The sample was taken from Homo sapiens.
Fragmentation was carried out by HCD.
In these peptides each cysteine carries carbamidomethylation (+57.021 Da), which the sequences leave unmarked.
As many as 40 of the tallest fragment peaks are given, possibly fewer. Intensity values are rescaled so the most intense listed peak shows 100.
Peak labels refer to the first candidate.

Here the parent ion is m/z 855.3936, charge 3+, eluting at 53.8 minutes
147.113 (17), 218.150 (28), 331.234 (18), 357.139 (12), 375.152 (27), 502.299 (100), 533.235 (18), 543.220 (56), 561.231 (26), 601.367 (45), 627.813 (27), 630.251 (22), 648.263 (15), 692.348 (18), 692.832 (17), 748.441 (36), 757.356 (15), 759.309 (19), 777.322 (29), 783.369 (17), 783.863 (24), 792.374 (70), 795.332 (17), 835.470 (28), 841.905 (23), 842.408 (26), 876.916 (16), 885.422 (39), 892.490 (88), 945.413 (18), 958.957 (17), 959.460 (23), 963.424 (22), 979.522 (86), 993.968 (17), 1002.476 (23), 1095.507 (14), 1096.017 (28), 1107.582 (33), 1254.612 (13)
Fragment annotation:
147.11 y1
218.15 y2
331.23 y3
502.30 y5
601.37 y6
748.44 y7
835.47 y8
892.49 y9
979.52 y10
1107.58 y11
1254.61 y12
627.81 y12(2+)
792.37 y15(2+)
841.91 y16(2+)
885.42 y17(2+)
958.96 y18(2+)
1002.48 y19(2+)
1095.51 y20(2+)
375.15 b4
561.23 b5
648.26 b6
795.33 b7
783.37 y15-18(2+)
783.86 y15-17(2+)
876.92 y17-17(2+)
993.97 y19-17(2+)
357.14 b4-18
543.22 b5-18
630.25 b6-18
777.32 b7-18
963.42 b9-18
533.24 a5
842.41 y16(2+) 13C
959.46 y18(2+) 13C
1096.02 y20(2+) 13C
Candidate peptides:
- GSETWSFSVAEEM[+15.9949]QSGSFVGNLAK (almost certain)
Chemical formula: C111H166N28O40S
Calculated monoisotopic mass: 2563.1537 Da
Precursor mass error: +2.1 ppm
Intensity explained: 93%
Backbone bonds with an ion: 17 of 23
Organism: Homo sapiens
Residues the ladder does not order: G1-T4, A10-E12, G20-N21